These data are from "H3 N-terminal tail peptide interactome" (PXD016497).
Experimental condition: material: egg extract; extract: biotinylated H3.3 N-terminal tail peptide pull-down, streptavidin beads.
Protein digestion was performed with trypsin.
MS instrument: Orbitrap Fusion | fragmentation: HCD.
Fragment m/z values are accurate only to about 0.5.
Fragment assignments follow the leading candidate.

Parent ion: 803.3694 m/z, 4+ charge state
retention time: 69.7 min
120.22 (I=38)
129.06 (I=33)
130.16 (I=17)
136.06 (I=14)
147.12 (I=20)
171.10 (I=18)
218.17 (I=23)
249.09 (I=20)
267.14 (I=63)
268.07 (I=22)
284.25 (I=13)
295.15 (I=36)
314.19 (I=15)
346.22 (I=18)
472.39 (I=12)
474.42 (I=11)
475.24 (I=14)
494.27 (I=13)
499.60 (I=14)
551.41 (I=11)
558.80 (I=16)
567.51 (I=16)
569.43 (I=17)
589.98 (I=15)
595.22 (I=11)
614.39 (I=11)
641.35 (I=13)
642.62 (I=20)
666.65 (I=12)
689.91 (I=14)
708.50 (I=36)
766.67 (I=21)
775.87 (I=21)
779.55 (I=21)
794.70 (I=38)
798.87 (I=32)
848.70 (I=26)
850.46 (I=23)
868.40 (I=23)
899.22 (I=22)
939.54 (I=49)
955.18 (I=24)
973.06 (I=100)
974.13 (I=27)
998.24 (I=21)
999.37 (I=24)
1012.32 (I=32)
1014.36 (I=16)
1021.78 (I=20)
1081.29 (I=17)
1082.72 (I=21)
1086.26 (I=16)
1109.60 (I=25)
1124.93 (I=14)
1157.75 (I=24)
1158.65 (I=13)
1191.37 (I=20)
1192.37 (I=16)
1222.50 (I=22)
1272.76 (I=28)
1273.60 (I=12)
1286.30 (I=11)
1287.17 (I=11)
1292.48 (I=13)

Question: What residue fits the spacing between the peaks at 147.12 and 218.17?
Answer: The peaks are 71.05 apart, matching alanine (A) with residue mass 71.04.

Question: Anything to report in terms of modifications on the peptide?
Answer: No, none to report.

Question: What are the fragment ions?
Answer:
120.22 → immonium F
129.06 → y1-H2O
136.06 → immonium Y
147.12 → y1
218.17 → y2
267.14 → a2
295.15 → b2
346.22 → y3
475.24 → y4
558.80 → y9²⁺
708.50 → y12²⁺
794.70 → y21³⁺
798.87 → precursor-H2O⁴⁺
850.46 → y7
939.54 → y25³⁺
955.18 → b17²⁺
973.06 → y26³⁺
1012.32 → y18²⁺
1081.29 → y19²⁺
1191.37 → y21²⁺
1272.76 → y22²⁺

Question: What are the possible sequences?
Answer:
1. FFTGDVYGYHGSMFADLGEHEFVEEKAK (99%)

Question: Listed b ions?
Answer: b2 and b17.

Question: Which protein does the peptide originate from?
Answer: SUMO-activating enzyme subunit 1 (sae1, Q8JGT5), residues 151 to 178; number of other genes with the same peptide: 1.